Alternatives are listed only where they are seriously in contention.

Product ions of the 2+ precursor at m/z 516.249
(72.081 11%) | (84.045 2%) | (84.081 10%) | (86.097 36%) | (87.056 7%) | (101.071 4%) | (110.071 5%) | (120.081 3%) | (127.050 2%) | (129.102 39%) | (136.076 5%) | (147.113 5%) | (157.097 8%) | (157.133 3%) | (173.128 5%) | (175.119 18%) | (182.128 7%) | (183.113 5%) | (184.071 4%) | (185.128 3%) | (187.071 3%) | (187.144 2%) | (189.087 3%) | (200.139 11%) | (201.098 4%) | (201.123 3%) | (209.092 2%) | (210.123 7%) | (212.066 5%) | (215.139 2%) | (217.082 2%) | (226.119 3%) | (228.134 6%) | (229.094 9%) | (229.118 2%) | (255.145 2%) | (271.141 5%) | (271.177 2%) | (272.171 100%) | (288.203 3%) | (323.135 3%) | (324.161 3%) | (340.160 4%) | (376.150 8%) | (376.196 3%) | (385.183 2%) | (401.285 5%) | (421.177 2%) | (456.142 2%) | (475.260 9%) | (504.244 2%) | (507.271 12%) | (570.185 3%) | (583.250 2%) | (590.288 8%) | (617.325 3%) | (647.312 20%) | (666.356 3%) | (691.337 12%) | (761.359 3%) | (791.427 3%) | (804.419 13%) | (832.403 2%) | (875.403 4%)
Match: GVNNPYDPR (confidence 0.99)
Chemical formula: C44H66N14O15 | Calculated monoisotopic mass: 1030.4832 Da | Backbone bonds with an ion: 5 of 8 | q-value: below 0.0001
Annotation:
y1+	175.119
y2+	272.171
y5+	647.312
y5++	324.161
y6+	761.359
y7+	875.403
b2+	157.097
b3+	271.141
b4+	385.183
y2-NH3+	255.145
a2+	129.102
internal NN-CO	201.098
internal NN	229.094
internal PYD	376.150
imm V	72.081
imm N	87.056
imm Y	136.076

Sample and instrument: The sample derives from Nasonia vitripennis. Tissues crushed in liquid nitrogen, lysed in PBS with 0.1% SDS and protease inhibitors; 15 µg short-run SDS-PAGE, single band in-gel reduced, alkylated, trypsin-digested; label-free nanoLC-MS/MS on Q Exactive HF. Digest: trypsin. Analysis was carried out on Q Exactive HF.